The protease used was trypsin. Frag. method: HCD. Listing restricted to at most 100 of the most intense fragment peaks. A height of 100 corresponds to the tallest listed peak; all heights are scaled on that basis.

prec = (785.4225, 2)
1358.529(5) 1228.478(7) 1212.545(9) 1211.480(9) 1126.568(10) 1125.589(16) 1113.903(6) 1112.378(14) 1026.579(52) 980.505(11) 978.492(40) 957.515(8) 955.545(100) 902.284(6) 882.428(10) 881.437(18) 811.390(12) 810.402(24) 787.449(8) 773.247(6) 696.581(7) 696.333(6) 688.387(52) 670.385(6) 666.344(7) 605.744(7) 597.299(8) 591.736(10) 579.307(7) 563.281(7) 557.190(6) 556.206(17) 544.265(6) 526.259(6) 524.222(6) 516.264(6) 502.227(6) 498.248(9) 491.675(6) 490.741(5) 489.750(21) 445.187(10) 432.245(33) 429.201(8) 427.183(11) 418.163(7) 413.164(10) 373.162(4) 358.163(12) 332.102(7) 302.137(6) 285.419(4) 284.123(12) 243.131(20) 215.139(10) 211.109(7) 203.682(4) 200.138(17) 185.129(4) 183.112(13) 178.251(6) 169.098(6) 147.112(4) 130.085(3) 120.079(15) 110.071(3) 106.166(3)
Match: LEDSVAPAVPTETIK 0.99
Modified residues: none; Formula: C69H116N16O25; Mass error: +0.4 ppm; Share of listed intensity explained: 38%; Observed mass: 1568.830 Da
Peak labels: y1-NH3 130.085, y1 147.112, a2 215.139, b2 243.131, b3 358.163, b4-H2O 427.183, b4 445.187, a5 516.264, b5-H2O 526.259, b5 544.265, b6-H2O 597.299, y6-H2O 670.385, y6 688.387, y7 787.449, y9 955.545, y10 1026.579